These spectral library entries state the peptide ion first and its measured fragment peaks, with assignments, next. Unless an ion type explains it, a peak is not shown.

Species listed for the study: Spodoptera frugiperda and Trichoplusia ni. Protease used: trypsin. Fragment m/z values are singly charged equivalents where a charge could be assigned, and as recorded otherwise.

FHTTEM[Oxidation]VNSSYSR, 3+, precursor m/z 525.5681
136.076 45 immonium Y
175.119 60 y1
277.086 63 internal EM[Oxidation]
285.135 231 b2
373.154 75 b6-H2O 2+
386.187 54 b3
425.217 270 y3
512.249 276 y4
599.280 806 y5
616.273 338 b5
695.315 172 y6-H2O
696.298 258 y6-NH3
713.322 999 y6
763.310 623 b6
812.396 62 y7
Confidence: 99%

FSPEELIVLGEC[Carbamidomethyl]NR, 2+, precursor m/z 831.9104
120.081 55 immonium F
175.120 76 y1
199.108 68 internal PE-CO
227.103 208 internal PE
356.145 323 internal PEE
469.231 270 internal PEEL
582.310 64 internal PEELI
635.256 518 y5
748.342 558 y6
847.411 999 y7
960.495 799 y8
1073.577 304 y9
1202.616 271 y10
1428.703 89 y12
Confidence: 99%

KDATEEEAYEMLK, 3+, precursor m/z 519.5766
129.103 104 y1-H2O
130.087 64 y1-NH3
136.076 356 immonium Y
147.113 185 y1
207.113 103 internal AY-CO
213.087 36 internal TE-H2O
226.119 26 b2-H2O
231.097 38 internal TE
235.108 55 internal AY
241.082 150 internal EE-H2O
244.130 83 b2
259.092 81 internal EE
260.197 255 y2
261.091 53 internal EM
293.114 202 internal YE
315.167 89 b3
360.142 27 internal TEE
364.152 154 internal EAY
391.238 334 y3
416.215 122 b4
424.156 177 internal YEM
493.194 29 internal EEAY
495.188 56 internal AYEM
527.247 172 b5-H2O
545.258 401 b5
646.306 52 a6
656.289 157 b6-H2O
674.300 555 b6
683.344 999 y5
754.381 822 y6
775.345 32 a7
785.329 120 b7-H2O
803.343 462 b7
856.371 68 b8-H2O
865.411 141 y7-H2O
874.377 145 b8
883.424 332 y7
994.452 36 y8-H2O
1012.466 80 y8
1037.442 27 b9
1166.482 29 b10
Confidence: 99%

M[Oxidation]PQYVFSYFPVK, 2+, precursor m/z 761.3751
120.081 293 immonium F
129.103 96 y1-H2O
130.086 76 y1-NH3
136.076 294 immonium Y
147.113 339 y1
169.133 106 internal PV-CO
181.097 213 b2-CH4SO
197.128 108 internal PV
217.102 85 a2
226.119 182 internal PQ
245.099 98 b2
309.157 92 b3-CH4SO
343.235 999 y3
355.146 50 b3-H2O
373.156 182 b3
490.304 286 y4
536.220 68 b4
653.371 77 y5
740.399 288 y6
752.872 100 p-NH3 2+
887.469 641 y7
986.532 277 y8
1115.522 79 b9-CH4SO
1149.594 774 y9
1277.644 221 y10
Confidence: 99%